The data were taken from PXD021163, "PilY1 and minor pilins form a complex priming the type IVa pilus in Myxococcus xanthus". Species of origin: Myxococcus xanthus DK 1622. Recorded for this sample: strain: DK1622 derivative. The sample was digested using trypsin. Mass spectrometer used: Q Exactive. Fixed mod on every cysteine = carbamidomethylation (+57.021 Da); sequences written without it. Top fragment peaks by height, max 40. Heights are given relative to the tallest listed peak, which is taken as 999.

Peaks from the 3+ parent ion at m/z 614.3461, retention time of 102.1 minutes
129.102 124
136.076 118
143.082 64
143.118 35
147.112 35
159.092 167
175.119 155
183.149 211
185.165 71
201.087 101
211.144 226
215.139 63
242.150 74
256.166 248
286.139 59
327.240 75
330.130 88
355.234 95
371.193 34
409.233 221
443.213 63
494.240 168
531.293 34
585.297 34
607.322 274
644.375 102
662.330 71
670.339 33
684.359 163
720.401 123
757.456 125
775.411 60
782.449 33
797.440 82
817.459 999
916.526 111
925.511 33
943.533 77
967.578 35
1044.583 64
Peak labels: y1 +R 175.119, y4 +TMS 494.240, y5 +L 607.322, y6 +L 720.401, y7 +P 817.459, y7++ 409.233, y8 +V 916.526, y9 +Q 1044.583, b2 +AA 143.082, b3 +L 256.166, b4 +V 355.234, b7 +AEE 684.359, b8 +L 797.440, b9 +Q 925.511, a4 327.240, internal PL-CO 183.149, internal AE 201.087, internal PL 211.144, internal LT 215.139, internal LQ 242.150, internal AEE 330.130, internal ELQ 371.193, internal AEEL 443.213
Proposed peptide: AALVAEELQVPLLTMSR
How sure: 99%
Other candidates: -
Precursor error: +2.0 ppm
Intensity explained: 75%
Backbone bonds with an ion: 11 of 16
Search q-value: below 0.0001
Taxon: Myxococcus xanthus
Order not fixed by the main ion series: A5-E7, T14-S16